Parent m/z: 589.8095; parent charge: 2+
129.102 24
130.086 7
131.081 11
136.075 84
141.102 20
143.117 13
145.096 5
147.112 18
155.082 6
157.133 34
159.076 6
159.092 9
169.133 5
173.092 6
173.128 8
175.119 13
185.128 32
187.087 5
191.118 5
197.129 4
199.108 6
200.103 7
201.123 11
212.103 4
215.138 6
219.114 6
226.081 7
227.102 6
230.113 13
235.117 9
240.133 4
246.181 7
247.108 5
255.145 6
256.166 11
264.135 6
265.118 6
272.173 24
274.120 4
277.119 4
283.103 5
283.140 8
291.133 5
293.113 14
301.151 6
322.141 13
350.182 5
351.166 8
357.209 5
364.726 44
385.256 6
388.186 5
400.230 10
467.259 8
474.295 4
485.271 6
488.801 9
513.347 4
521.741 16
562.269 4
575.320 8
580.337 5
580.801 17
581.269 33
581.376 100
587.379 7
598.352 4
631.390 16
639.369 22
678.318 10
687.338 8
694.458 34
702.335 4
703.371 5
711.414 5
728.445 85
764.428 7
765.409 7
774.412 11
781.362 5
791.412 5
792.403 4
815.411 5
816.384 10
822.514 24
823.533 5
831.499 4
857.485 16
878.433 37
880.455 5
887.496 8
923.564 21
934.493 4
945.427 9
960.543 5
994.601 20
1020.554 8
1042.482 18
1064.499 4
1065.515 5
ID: SAYEPPVLFR
Assignment confidence: 0.99
Monoisotopic mass: 1177.6132 Da; Precursor mass error: -7.4 ppm; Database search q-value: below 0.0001
Peak identities: 131.081 a2; 136.075 imm. Y; 159.076 b2; 175.119 y1; 322.141 b3; 364.726 y6^2+; 580.801 prec-H2O^2+; 631.390 y5; 711.414 y6-NH3; 728.445 y6; 857.485 y7; 1020.554 y8
Another precursor seems to contribute: ALATQLPVLPR, charge 2, m/z 589.87; its peaks: 185.128 b2; 256.166 b3; 272.173 y2; 385.256 y3; 485.271 b5; 581.376 y5; 598.352 b6; 694.458 y6; 822.514 y7; 923.564 y8; 994.601 y9

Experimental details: Sampled organism(s): Cricetulus griseus. The peptides come from proteins digested with trypsin. The instrument in this experiment was Orbitrap Eclipse; ions were fragmented by HCD.